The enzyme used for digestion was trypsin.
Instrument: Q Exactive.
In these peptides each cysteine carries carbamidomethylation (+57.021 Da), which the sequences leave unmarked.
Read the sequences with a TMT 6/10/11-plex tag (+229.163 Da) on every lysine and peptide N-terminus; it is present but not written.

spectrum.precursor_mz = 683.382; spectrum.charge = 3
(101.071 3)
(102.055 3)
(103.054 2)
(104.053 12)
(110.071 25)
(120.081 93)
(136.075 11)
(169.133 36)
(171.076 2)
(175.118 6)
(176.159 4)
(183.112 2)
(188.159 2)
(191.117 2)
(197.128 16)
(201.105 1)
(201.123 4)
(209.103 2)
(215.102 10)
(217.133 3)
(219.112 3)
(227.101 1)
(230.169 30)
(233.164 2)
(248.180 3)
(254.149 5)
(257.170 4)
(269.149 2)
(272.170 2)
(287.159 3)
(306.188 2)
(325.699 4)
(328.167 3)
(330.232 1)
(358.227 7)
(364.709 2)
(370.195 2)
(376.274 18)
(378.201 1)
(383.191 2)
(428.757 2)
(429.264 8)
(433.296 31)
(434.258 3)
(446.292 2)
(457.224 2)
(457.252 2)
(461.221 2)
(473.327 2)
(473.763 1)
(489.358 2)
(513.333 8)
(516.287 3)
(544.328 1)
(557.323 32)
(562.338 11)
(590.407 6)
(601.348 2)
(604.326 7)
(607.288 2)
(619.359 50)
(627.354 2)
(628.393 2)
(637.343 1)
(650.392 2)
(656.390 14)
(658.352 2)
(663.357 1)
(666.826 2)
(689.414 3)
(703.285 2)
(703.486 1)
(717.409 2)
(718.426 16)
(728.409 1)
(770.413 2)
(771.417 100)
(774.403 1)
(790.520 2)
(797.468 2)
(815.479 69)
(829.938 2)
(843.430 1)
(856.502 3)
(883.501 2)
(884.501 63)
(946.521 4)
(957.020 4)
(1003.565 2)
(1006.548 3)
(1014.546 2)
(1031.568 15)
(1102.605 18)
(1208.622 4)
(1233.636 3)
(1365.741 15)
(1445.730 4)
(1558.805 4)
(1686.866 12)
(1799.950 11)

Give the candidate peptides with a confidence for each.
- QAQVDIFAMPVGEGK - near certain, 99%

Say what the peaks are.
* 771.417 = b5
* 120.081 = imm(F)
* 815.479 = y6
* 884.501 = b6
* 619.359 = y4
* 169.133 = internal PV-28
* 557.323 = b3
* 433.296 = y2
* 230.169 = cleaved tag
* 1102.605 = b8
* 376.274 = y1
* 197.128 = internal PV
* 718.426 = y5
* 1031.568 = b7
* 656.390 = b4
* 104.053 = imm(M)
* 562.338 = y3
* 215.102 = internal VD
* 429.264 = b2
* 358.227 = b1
* 254.149 = internal PVG
* 946.521 = y7
* 102.055 = imm(E)
* 1233.636 = b9
* 856.502 = a6
* 328.167 = internal MPV
* 219.112 = internal FA
* 101.071 = imm(Q)
* 601.348 = y4-18
* 191.117 = internal FA-28
* 383.191 = internal PVGE
* 797.468 = y6-18
* 628.393 = a4
* 1014.546 = b7-17
* 544.328 = y3-18
* 473.763 = y7^2
* 330.232 = a1

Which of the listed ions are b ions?
b1, b2, b3, b4, b5, b6, b7, b8 and b9.

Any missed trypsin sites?
Count: 0.

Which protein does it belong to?
Uncharacterized protein (NEMVEDRAFT_v1g207976, A7S7G8), residues 503 to 517.

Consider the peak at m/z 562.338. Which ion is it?
The ion observed at m/z 562.338 is y3. It represents the last 3 residues (EGK), charge 1+.